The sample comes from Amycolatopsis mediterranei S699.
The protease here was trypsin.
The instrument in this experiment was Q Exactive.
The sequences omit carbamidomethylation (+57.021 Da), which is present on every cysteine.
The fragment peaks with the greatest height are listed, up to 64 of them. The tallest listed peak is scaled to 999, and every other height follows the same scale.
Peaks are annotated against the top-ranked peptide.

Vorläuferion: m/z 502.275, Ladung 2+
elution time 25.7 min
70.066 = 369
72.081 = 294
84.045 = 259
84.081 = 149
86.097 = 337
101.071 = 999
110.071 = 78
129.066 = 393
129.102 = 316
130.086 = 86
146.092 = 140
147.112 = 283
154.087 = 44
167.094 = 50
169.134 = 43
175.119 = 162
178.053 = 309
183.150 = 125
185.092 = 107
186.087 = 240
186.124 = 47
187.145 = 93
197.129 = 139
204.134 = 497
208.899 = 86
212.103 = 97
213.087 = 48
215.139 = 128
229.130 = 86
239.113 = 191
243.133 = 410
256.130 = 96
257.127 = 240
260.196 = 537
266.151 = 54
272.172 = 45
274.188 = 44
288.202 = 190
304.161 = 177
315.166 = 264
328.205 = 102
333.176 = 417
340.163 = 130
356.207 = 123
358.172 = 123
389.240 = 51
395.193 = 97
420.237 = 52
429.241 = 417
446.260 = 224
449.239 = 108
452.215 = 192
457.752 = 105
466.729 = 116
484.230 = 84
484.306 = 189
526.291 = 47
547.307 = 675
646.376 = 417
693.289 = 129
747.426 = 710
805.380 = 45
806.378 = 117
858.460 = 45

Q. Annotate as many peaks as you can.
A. y1+ +K (147.112); y2+ +G (204.134); y3+ +E (333.176); y4+ +I (446.260); y5+ +T (547.307); y6+ +V (646.376); y7+ +T (747.426); b2+ +AG (129.066); b3+ +Q (257.127); b4+ +T (358.172); y1-H2O+ (129.102); y1-NH3+ (130.086); y2-H2O+ (186.124); y3-H2O+ (315.166); y8-NH3+ (858.460); y9-H2O++ (457.752); b3-H2O+ (239.113); b4-H2O+ (340.163); a2+ (101.071); a3+ (229.130); int(GQ) (186.087); int(TI-CO) (187.145); int(TI-H2O) (197.129); int(TI) (215.139); int(IE) (243.133); imm. V (72.081); imm. E-H2O (84.045); imm. K-NH3 (84.081); imm. L/I (86.097)

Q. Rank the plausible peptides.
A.
* AGQTVTIEGK, probability 99%

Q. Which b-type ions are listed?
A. b2, b3 and b4.

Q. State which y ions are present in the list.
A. y1, y2, y3, y4, y5, y6 and y7.

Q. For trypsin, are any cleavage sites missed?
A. Count: 0.